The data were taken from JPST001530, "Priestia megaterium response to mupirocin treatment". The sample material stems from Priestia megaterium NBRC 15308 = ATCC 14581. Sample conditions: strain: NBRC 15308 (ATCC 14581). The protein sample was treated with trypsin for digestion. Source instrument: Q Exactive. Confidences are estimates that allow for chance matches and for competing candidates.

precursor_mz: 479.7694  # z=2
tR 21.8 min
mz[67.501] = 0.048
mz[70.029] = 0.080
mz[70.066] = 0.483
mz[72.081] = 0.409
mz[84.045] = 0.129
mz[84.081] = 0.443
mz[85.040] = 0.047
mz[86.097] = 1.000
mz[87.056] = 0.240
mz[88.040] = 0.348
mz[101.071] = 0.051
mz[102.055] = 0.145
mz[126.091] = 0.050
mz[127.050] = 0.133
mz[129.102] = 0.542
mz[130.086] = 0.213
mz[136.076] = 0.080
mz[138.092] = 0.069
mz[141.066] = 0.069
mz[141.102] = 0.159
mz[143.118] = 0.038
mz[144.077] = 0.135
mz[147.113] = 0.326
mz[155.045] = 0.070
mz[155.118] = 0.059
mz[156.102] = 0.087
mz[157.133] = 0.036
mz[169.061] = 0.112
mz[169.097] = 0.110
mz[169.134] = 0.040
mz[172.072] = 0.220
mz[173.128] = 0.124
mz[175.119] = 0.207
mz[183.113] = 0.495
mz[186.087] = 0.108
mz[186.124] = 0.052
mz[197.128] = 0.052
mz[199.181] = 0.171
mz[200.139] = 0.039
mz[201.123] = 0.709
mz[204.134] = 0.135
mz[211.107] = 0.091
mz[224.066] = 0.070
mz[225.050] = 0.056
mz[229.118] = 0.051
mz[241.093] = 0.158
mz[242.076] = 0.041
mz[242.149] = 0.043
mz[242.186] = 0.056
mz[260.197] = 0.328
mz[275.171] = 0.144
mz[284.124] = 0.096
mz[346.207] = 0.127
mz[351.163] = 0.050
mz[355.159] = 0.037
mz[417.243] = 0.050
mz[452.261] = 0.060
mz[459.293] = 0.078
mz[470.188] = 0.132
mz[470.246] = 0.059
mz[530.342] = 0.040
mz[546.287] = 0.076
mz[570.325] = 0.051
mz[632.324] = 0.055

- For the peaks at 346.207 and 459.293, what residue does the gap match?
  Measured gap 113.086 versus residue mass 113.084: a match to leucine or isoleucine (L/I).

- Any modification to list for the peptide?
  Negative.

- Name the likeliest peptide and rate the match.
  1. NGSLQLAAGK, 0.99

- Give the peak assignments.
  147.113 = y1; 204.134 = y2; 275.171 = y3; 346.207 = y4; 459.293 = y5; 172.072 = b2; 129.102 = y1-H2O; 130.086 = y1-NH3; 186.124 = y2-H2O; 570.325 = y6-NH3; 155.045 = b2-NH3; 241.093 = b3-H2O; 242.076 = b3-NH3; 355.159 = b4-NH3; 87.056 = a1; 144.077 = a2; 84.045 = imm(Q-NH3); 84.081 = imm(K-NH3); 86.097 = imm(L/I); 101.071 = imm(Q)